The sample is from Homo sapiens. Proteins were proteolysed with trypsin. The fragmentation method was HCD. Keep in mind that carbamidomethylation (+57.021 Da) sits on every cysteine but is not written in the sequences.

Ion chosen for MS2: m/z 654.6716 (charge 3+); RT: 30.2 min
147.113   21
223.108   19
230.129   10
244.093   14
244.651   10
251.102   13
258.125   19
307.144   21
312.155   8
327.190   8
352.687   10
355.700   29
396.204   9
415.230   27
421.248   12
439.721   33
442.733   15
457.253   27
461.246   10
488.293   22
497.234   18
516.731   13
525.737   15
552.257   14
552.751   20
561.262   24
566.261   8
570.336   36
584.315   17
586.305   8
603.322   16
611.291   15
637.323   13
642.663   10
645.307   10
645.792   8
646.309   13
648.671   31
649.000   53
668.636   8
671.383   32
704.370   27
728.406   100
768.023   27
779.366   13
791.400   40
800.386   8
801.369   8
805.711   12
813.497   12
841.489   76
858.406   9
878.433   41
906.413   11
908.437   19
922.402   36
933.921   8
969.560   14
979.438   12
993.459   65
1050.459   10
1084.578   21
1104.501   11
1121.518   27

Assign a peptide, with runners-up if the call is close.
RSNVLTGLQDSSTDNRAK
Confidence in the match: 0.99

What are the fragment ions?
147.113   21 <y1>
223.108   19 <?>
230.129   10 <?>
244.093   14 <int QD>
244.651   10 <y4(2+)>
251.102   13 <?>
258.125   19 <?>
307.144   21 <?>
312.155   8 <?>
327.190   8 <b6-H2O(2+)>
352.687   10 <y6(2+)>
355.700   29 <b7-H2O(2+)>
396.204   9 <y7(2+)>
415.230   27 <?>
421.248   12 <b8(2+)>
439.721   33 <y8(2+)>
442.733   15 <?>
457.253   27 <b4>
461.246   10 <?>
488.293   22 <y4>
497.234   18 <y9(2+)>
516.731   13 <?>
525.737   15 <?>
552.257   14 <y10-H2O(2+)>
552.751   20 <y10-NH3(2+)>
561.262   24 <y10(2+)>
566.261   8 <?>
570.336   36 <b5>
584.315   17 <?>
586.305   8 <b11(2+)>
603.322   16 <y5>
611.291   15 <?>
637.323   13 <?>
642.663   10 <?>
645.307   10 <?>
645.792   8 <?>
646.309   13 <y12(2+)>
648.671   31 <parent-H2O(3+)>
649.000   53 <parent-NH3(3+)>
668.636   8 <?>
671.383   32 <b6>
704.370   27 <y6>
728.406   100 <b7>
768.023   27 <?>
779.366   13 <?>
791.400   40 <y7>
800.386   8 <?>
801.369   8 <?>
805.711   12 <?>
813.497   12 <a8>
841.489   76 <b8>
858.406   9 <?>
878.433   41 <y8>
906.413   11 <?>
908.437   19 <?>
922.402   36 <?>
933.921   8 <?>
969.560   14 <?>
979.438   12 <?>
993.459   65 <y9>
1050.459   10 <?>
1084.578   21 <b10>
1104.501   11 <y10-NH3>
1121.518   27 <y10>

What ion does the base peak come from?
That's b7 at m/z 728.406, in other words the first 7 residues (RSNVLTG), charge 1+.

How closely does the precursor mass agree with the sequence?
The m/z should be 654.6715 in theory, so the error is +0.2 ppm.

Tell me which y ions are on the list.
y1, y4, y5, y6, y7, y8, y9, y10 and y12.

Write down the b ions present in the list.
b4, b5, b6, b7, b8, b10 and b11.